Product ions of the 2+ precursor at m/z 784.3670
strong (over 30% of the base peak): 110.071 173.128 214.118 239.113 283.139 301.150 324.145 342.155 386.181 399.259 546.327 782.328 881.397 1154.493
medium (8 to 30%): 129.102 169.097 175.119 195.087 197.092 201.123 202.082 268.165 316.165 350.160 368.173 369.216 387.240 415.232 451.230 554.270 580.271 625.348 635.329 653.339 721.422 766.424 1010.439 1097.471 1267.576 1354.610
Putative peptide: VNSLGSEVSDEFER
Conf.: 0.99
PTMs: none
Formula: C65H102N18O27
Monoisotopic mass: 1566.7162 Da
Backbone bonds with an ion: 10 of 13
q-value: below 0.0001
From protein: Trifunctional enzyme subunit alpha, mitochondrial (Mtpalpha, Q9V397)
Location: 72-85
Protein's organism: Drosophila melanogaster
Measured neutral mass: 1566.719 Da
Order taken from the database: V1-N2, S9-D10, F12-E13
Ions assigned:
173.128,internal SL-CO
175.119,y1
197.092,b2-NH3
201.123,internal SL
202.082,internal NS
214.118,b2
283.139,b3-H2O
301.150,b3
451.230,y3
580.271,y4
782.328,y6
881.397,y7
1010.439,y8
1097.471,y9
1154.493,y10
1267.576,y11
1354.610,y12

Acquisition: The sample material stems from Drosophila melanogaster. The proteins underwent trypsin digestion. The fragmentation method was HCD, and the measurements were made on Q Exactive.